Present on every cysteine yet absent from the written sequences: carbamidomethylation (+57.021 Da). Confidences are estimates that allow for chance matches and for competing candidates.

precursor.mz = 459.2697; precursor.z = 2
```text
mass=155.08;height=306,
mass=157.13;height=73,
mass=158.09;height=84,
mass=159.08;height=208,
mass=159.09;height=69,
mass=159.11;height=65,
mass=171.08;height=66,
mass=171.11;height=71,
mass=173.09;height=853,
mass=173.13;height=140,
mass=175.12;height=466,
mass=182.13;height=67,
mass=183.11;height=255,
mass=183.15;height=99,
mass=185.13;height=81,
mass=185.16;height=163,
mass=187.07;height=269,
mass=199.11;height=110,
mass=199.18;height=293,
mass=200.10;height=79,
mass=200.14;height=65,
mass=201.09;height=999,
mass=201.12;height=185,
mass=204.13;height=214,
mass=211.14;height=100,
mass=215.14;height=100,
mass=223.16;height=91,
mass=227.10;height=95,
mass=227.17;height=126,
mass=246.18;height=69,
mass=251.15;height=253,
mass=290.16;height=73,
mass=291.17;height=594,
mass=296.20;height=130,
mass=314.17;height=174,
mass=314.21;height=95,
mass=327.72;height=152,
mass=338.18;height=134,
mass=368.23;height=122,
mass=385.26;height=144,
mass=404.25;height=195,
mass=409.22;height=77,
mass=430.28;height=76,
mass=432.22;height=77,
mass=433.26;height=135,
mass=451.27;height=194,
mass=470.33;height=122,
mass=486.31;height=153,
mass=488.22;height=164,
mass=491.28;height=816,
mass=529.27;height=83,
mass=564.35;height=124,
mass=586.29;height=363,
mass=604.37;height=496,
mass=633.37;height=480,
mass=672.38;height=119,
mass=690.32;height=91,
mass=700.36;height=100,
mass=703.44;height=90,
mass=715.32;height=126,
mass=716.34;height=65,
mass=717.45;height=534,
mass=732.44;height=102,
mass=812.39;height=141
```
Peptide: AELISLSGK
Estimated confidence: 0.99
Runners-up: n/a
PTMs: none | Elemental formula: C40H72N10O14 | Precursor error: +2.1 ppm | Bonds covered: 6 of 8 | Observed mass: 916.525 Da | Order not fixed by the main ion series: A1-E2, G8-K9
Peak annotations: 173.09 a2; 201.09 b2; 204.13 y2; 291.17 y3; 296.20 int. LIS-H2O; 314.17 b3; 314.21 int. LIS; 404.25 y4; 491.28 y5; 604.37 y6; 717.45 y7

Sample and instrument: The study's record names Alteromonas macleodii and Ruegeria pomeroyi DSS-3. Conditions of this sample: strain: DSS-3; material: cells; medium: acetate. Protein digestion was performed with trypsin. Instrument: Orbitrap Fusion.